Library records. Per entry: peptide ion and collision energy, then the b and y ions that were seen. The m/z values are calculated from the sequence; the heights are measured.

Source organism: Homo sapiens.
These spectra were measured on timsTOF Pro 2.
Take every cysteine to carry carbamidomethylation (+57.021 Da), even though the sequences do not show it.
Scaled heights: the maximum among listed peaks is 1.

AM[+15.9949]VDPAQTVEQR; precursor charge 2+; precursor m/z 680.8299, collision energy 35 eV
433.175|0.831 "b4"
831.432|0.887 "y7"
928.485|0.922 "y8"
1043.512|1.000 "y9"
1142.580|0.268 "y10"

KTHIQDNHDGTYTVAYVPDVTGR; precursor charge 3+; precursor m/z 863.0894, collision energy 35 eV
230.150|0.414 "b2"
545.257|0.654 "b9++"
624.292|0.420 "b11++"
644.336|0.766 "y6"
705.823|0.821 "b12++"
743.405|1.000 "y7"
756.347|0.821 "b13++"
805.882|0.710 "b14++"
841.400|0.679 "b15++"
906.468|0.698 "y8"
922.932|0.907 "b16++"
972.466|0.420 "b17++"
977.505|0.907 "y9"
1076.573|0.648 "y10"
1089.507|0.284 "b9"
1230.083|0.512 "y22++"

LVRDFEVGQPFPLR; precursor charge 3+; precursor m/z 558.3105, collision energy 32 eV
288.203|0.588 "y2"
385.256|0.782 "y3"
430.237|0.492 "b7++"
458.748|0.181 "b8++"
532.324|0.298 "y4"
629.377|1.000 "y5"
631.356|0.853 "b5"
730.886|0.521 "y12++"
760.399|0.815 "b6"
814.457|0.660 "y7"
859.467|0.504 "b7"
916.489|0.365 "b8"
1044.547|0.323 "b9"

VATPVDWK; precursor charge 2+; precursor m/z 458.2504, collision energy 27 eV
333.192|0.502 "y2"
448.219|0.429 "y3"
547.287|0.310 "y4"
583.309|0.433 "b6"
644.340|0.471 "y5"
745.388|1.000 "y6"
816.425|0.674 "y7"

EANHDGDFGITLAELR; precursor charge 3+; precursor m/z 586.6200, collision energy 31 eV
315.130|0.577 "b3"
417.246|0.556 "y3"
452.189|0.418 "b4"
472.181|0.908 "b9++"
488.283|0.393 "y4"
579.247|0.383 "b11++"
601.367|0.597 "y5"
702.414|1.000 "y6"
722.365|0.617 "y13++"
739.264|0.566 "b7"
792.370|0.582 "b15++"
872.520|0.684 "y8"
943.354|0.398 "b9"
1056.438|0.556 "b10"

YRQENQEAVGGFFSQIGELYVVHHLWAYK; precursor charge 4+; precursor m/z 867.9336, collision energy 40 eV
310.176|0.344 "y2"
320.172|0.232 "b2"
381.213|0.375 "y3"
410.191|0.472 "b6++"
474.712|0.390 "b7++"
510.231|1.000 "b8++"
559.765|0.263 "b9++"
567.293|0.173 "y4"
577.273|0.252 "b4"
588.276|0.306 "b10++"
616.786|0.617 "b11++"
680.377|0.350 "y5"
690.321|0.209 "b12++"
691.316|0.263 "b5"
779.414|0.212 "y12++"
807.925|0.426 "y13++"
817.436|0.232 "y6"
819.374|0.230 "b6"
864.467|0.375 "y14++"
927.942|0.247 "b16++"
928.496|0.627 "y15++"
948.417|0.334 "b7"
954.494|0.194 "y7"
972.012|0.303 "y16++"
1019.454|0.194 "b8"
1045.547|0.245 "y17++"
1118.522|0.240 "b9"
1119.081|0.252 "y18++"
1147.591|0.214 "y19++"
1175.544|0.252 "b10"
1176.102|0.350 "y20++"
1225.636|0.283 "y21++"
1232.565|0.271 "b11"
1261.155|0.230 "y22++"
1325.676|0.199 "y23++"
1379.634|0.214 "b12"
1526.702|0.158 "b13"

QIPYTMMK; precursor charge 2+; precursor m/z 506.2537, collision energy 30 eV
409.194|0.295 "y3"
510.241|0.279 "y4"
673.305|0.380 "y5"
770.358|1.000 "y6"
883.442|0.197 "y7"

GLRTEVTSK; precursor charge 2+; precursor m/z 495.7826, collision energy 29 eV
327.214|0.355 "b3"
335.193|0.396 "y3"
557.304|0.347 "b5"
656.373|1.000 "b6"
664.351|0.347 "y6"
757.420|0.302 "b7"
820.452|0.633 "y7"
844.452|0.355 "b8"

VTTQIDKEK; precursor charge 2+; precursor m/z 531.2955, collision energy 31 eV
519.277|1.000 "y4"
632.361|0.677 "y5"
658.341|0.424 "b6"
760.420|0.443 "y6"
861.468|0.316 "y7"
962.515|0.519 "y8"

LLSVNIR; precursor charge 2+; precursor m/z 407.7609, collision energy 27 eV
227.175|0.346 "b2"
288.203|0.541 "y2"
402.246|0.284 "y3"
501.314|0.365 "y4"
588.346|1.000 "y5"
701.430|0.324 "y6"